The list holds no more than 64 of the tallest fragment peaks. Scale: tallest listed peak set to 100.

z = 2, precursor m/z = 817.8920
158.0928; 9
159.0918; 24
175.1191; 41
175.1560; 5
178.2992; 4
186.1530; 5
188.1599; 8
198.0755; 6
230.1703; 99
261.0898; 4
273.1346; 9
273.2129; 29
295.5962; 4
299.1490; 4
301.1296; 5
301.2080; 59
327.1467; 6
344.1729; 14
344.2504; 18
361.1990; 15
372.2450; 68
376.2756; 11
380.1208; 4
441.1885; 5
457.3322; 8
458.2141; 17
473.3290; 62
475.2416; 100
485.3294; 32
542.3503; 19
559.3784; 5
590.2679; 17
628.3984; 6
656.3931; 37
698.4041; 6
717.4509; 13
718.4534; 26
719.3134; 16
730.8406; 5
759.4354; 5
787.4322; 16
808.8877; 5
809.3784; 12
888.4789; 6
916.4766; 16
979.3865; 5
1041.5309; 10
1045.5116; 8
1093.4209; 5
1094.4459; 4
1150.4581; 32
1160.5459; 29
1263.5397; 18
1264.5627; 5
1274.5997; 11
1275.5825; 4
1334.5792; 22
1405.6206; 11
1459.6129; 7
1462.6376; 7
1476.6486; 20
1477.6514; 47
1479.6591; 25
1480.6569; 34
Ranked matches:
- [+229.1629]-AALGNMEEDNWR: 99%
Formula: C66[13C]4H108N19[15N]O23S
Calculated mass: 1633.7721 Da
Precursor mass error: -1.6 ppm
Backbone bonds with an ion: 11 of 11
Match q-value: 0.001
Measured neutral mass: 1633.769 Da
Fragment ions: y1 +R = 175.1191 | y2 +W = 361.1990 | y3 +N = 475.2416 | y4 +D = 590.2679 | y5 +E = 719.3134 | y7 +ME = 979.3865 | y9 +GN = 1150.4581 | y10 +L = 1263.5397 | y11 +A = 1334.5792 | b1 +[+229.1629]-A = 301.2080 | b2 +A = 372.2450 | b3 +L = 485.3294 | b4 +G = 542.3503 | b5 +N = 656.3931 | b6 +M = 787.4322 | b7 +E = 916.4766 | b8 +E = 1045.5116 | b9 +D = 1160.5459 | b10 +N = 1274.5997 | y1-17 = 158.0928 | y2-17 = 344.1729 | y3-17 = 458.2141 | a1 = 273.2129 | a2 = 344.2504 | a3 = 457.3322 | a5 = 628.3984 | a6 = 759.4354 | a7 = 888.4789 | precursor-18^2 = 808.8877 | precursor-17^2 = 809.3784 | ME internal = 261.0898 | NW-28 internal = 273.1346 | NW internal = 301.1296 | imm W = 159.0918 | intact tag = 230.1703

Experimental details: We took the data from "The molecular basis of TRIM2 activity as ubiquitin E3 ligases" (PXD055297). The study covers Homo sapiens and Mus musculus. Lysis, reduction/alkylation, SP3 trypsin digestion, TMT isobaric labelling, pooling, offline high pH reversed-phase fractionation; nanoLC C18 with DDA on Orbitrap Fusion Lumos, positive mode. Recorded for this sample: method: TMT isobaric labelling, high pH reversed-phase fractionation, nanoLC-MS/MS DDA; fraction: fraction 7. Proteolysis was carried out with trypsin. The experiment used HCD for fragmentation.